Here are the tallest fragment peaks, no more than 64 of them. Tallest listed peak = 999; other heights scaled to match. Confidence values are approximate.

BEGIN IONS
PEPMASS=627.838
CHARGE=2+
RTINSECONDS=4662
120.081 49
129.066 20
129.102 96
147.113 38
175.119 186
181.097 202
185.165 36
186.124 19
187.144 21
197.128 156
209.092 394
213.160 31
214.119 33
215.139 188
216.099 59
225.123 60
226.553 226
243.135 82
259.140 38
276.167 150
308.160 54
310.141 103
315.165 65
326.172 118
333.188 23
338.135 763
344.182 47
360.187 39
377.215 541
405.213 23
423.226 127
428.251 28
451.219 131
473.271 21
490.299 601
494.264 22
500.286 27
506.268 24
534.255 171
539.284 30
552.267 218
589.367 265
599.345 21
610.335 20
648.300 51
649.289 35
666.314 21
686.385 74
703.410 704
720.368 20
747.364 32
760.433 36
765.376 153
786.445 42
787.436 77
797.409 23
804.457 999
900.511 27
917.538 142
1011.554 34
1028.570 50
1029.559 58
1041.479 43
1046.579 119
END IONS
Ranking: {"[Gln->pyro-Glu]-QPELTNVITTR": "high"}
Modifications: cyclisation to pyroglutamate on the N-terminus
Elemental formula: C54H91N15O19
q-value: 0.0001
Species: Fervidobacterium pennivorans
Observed mass: 1253.661 Da
Residues the ladder does not order: Q1-P2
Annotated peaks:
175.119: y1
181.097: a2
185.165: int VI-28
186.124: int NV-28
187.144: int LT-28
197.128: int LT-18
209.092: b2
213.160: int VI
214.119: int NV
215.139: int LT
216.099: int TN
225.123: int EL-18
243.135: int EL
259.140: y2-17
276.167: y2
310.141: a3
315.165: int TNV
326.172: int ELT-18
338.135: b3
344.182: int ELT
360.187: y3-17
377.215: y3
423.226: a4
428.251: int LTNV
451.219: b4
473.271: y4-17
490.299: y4
534.255: b5-18
552.267: b5
589.367: y5
648.300: b6-18
649.289: b6-17
666.314: b6
686.385: y6-17
703.410: y6
747.364: b7-18
765.376: b7
786.445: y7-18
787.436: y7-17
804.457: y7
900.511: y8-17
917.538: y8
1028.570: y9-18
1029.559: y9-17
1046.579: y9

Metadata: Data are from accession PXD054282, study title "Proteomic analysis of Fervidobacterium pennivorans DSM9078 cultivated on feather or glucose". The specimen is from Fervidobacterium pennivorans DSM 9078. Conditions of this sample: strain: DSM 9078; genome: CP003260. Digestion: trypsin. Instrument = Orbitrap Exploris 480.